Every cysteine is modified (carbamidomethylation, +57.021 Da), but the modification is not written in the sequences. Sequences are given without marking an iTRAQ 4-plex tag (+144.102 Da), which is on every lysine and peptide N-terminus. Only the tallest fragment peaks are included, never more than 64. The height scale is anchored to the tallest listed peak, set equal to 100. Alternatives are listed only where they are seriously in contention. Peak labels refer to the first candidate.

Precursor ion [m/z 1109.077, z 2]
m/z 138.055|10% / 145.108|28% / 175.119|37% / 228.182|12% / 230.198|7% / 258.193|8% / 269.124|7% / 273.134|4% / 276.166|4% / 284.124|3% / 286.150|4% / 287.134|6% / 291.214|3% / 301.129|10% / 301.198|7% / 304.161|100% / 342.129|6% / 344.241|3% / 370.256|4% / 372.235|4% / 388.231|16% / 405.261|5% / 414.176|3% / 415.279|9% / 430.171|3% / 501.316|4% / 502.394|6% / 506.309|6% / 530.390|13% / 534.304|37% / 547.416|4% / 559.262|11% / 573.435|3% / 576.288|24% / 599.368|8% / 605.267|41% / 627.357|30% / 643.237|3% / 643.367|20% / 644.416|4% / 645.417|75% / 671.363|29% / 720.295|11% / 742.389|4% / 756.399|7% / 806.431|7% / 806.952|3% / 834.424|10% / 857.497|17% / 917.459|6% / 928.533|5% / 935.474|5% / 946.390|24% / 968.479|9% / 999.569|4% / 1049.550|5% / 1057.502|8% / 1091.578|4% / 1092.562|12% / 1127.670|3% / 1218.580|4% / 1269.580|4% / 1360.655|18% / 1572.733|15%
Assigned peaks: 304.161 -> y2, 645.417 -> b3, 605.267 -> y4, 175.119 -> y1, 627.357 -> internal-PDAAK, 145.108 -> cleaved tag, 946.390 -> y7, 1360.655 -> y10, 857.497 -> b5, 388.231 -> internal-KD, 1572.733 -> y12, 530.390 -> b2, 720.295 -> y5, 415.279 -> internal-AAK, 258.193 -> b1, 230.198 -> a1, 287.134 -> y2-NH3, 342.129 -> internal-PED, 502.394 -> a2, 928.533 -> b6, 999.569 -> b7, 1218.580 -> y8, 370.256 -> internal-KP, 286.150 -> y2-H2O, 344.241 -> internal-AK, 806.952 -> b11^2, 284.124 -> internal-PDA, 643.237 -> internal-PEDWD
Assignment: IKDPDAAKPEDWDER
Confidence in the match: confident
Source protein: Calreticulin (Calr, P14211); Protein's organism: Mus musculus; Residues whose order the peaks leave open: P4-D5, P9-E10, W12-D13

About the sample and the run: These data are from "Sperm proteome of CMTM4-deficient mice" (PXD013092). Sample from Mus musculus. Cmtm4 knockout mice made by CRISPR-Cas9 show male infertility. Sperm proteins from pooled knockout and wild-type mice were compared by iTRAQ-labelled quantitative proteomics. The sample: material: sperm; itraq mix: Cmtm4 knockout and wild type. Protein cleavage by trypsin. Instrument = Q Exactive.